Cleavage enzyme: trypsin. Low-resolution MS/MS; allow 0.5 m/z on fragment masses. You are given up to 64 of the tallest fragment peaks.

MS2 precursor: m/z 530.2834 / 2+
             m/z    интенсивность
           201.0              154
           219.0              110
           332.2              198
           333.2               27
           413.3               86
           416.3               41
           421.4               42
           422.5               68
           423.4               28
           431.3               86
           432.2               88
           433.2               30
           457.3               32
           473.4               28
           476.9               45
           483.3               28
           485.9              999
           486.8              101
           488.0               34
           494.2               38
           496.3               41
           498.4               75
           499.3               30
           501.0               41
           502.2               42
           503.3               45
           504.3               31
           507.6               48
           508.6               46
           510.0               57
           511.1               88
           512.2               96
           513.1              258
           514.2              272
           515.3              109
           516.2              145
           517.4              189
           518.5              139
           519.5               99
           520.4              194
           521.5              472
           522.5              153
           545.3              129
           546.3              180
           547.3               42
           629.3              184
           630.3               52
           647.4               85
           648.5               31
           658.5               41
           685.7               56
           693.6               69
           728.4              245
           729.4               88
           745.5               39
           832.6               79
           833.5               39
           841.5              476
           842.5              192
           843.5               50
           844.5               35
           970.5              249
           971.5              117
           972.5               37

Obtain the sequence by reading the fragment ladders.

Precursor neutral mass is 1058.552 Da (m/z 530.2834, charge state 2+).

y series (read from the C-terminus; start 19.018, water plus a proton):
y2 219.0: +200.0 = possibly A + E, or C + P, or L/I + S, or T + V
y3 332.2: +113.2 = L/I
y4 431.3: +99.1 = V
y5 546.3: +115.0 = D
y6 647.4: +101.1 = T
Delta (MH+ - last y): 412.2 = an unassigned stretch

b series | from N-terminus | start H+ (1.007):
b? 413.3: +412.3 = an unassigned stretch
b? 514.2: +100.9 = T
b? 629.3: +115.1 = D
b? 728.4: +99.1 = V
b? 841.5: +113.1 = L/I
b? 970.5: +129.0 = E
Interval from the last b ion to the full peptide (MH+ less H2O): 71.0 = A

Putting the steps together: <gap 412.3>TDVLEA. This is not a full sequence. Each L may be isoleucine.

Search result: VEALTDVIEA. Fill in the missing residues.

412.3 = VEAL (calculated 412.232)
Calculated mass 1058.550 Da; observed 1058.552 Da.

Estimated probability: 0.99
Explained peaks: 201.0 is y_2-H2O or a_2, 219.0 is y_2, 332.2 is y_3, 413.3 is b_4, 431.3 is y_4, 496.3 is b_5-H2O, 514.2 is b_5, 515.3 is b_5 isotope, 521.5 is prec-H2O++, 546.3 is y_5, 547.3 is y_5 isotope, 629.3 is b_6, 630.3 is b_6 isotope, 647.4 is y_6, 648.5 is y_6 isotope, 728.4 is b_7, 729.4 is b_7 isotope, 841.5 is b_8, 842.5 is b_8 isotope, 970.5 is b_9, 971.5 is b_9 isotope